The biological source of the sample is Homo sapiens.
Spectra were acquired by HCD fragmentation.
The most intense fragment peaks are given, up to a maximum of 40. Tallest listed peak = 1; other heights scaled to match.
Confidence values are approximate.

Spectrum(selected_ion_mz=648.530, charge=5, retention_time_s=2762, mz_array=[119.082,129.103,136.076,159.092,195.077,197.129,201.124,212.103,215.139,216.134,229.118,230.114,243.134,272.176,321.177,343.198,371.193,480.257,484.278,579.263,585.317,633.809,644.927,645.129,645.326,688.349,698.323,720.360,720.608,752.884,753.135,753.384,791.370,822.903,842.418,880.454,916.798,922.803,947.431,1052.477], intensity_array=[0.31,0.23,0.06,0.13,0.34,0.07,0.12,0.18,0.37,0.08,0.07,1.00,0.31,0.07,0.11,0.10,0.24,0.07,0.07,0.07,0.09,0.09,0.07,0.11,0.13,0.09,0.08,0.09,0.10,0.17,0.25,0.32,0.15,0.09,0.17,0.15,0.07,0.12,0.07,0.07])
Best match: TQLEQLPEHIKEPIWETLSEEKEESKS selected as M+1 [0.90]
Calculated mass: 3236.6089 Da | Matched intensity: 47% | Protein: Small ribosomal subunit protein uS10m (MRPS10, P82664) | Location: 175-201 | Measured neutral mass: 3237.614 Da (M+1 peak) | Residues the ladder does not order: T1-Q2, Q5-L6, P7-I14, T17-L18, S19-K22, S25-S27
Interpreted peaks: imm. W at 159.092, b2-H2O at 212.103, y2-H2O at 216.134, b2 at 230.114, y3 at 321.177, b3 at 343.198, internal-QLE at 371.193, internal-LEQL at 484.278, y5 at 579.263, y11(2+) at 633.809, parent-NH3(5+) at 644.927, parent-NH3(5+) iso1 at 645.129, parent-NH3(5+) iso2 at 645.326, y12(2+) at 698.323, y13(2+) at 791.370, y21(3+) at 842.418, y23(3+) at 922.803, y8-H2O at 947.431, y9 at 1052.477